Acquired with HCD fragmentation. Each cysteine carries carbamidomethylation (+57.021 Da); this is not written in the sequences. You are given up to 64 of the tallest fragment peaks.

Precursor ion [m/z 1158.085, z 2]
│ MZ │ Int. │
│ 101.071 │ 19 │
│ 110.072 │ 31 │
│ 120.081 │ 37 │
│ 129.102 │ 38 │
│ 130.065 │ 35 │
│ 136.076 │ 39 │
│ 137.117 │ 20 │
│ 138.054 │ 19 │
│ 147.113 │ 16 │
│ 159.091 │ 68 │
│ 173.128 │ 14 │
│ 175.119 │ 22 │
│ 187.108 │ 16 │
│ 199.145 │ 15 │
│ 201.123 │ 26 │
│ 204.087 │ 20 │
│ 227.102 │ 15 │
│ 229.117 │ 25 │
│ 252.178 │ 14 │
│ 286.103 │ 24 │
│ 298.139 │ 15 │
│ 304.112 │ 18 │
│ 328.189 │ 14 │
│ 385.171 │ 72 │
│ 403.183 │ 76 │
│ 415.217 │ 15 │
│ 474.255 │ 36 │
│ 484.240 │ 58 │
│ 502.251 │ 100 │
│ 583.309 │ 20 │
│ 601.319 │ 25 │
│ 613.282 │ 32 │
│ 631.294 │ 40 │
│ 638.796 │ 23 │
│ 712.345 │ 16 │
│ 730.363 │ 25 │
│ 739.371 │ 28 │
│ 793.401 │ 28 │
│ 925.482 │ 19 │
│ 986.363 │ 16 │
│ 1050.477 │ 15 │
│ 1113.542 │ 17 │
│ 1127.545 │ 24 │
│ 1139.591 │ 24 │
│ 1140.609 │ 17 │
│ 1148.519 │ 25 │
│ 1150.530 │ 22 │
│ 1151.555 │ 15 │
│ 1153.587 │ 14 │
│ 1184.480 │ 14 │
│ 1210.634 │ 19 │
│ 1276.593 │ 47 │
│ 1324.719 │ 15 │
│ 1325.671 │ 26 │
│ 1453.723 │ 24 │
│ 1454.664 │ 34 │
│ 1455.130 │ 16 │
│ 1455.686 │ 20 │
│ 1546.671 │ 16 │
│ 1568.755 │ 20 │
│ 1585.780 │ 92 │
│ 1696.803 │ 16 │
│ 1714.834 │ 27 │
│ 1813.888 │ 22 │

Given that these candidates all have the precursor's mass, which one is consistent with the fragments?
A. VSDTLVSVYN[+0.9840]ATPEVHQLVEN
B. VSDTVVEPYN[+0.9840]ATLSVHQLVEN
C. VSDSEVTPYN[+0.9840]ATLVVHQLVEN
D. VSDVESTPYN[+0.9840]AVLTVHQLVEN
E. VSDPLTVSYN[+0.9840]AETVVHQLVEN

B; VSDTVVEPYN[+0.9840]ATLSVHQLVEN.

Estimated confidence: secure
Marked peaks: Imm-Q at 101.071, Imm-H at 110.072, Imm-Y at 136.076, internal TV-CO at 173.128, b(2)+ at 187.108, internal VV at 199.145, internal TV at 201.123, internal EP at 227.102, internal VE at 229.117, internal SDT-H2O at 286.103, internal SDT at 304.112, internal VVE at 328.189, b(4)-H2O+ at 385.171, b(4)+ at 403.183, internal DTVV at 415.217, y(4)+ at 474.255, b(5)-H2O+ at 484.240, b(5)+ at 502.251, b(6)-H2O+ at 583.309, b(6)+ at 601.319, b(7)-H2O+ at 712.345, b(7)+ at 730.363, y(6)+ at 739.371, y(14)++ at 793.401, y(8)+ at 925.482, y(10)+ at 1139.591, y(11)+ at 1210.634, y(12)+ at 1325.671, y(14)-NH3+ at 1568.755, y(14)+ at 1585.780, b(16)-NH3+ at 1696.803, y(15)+ at 1714.834, y(16)+ at 1813.888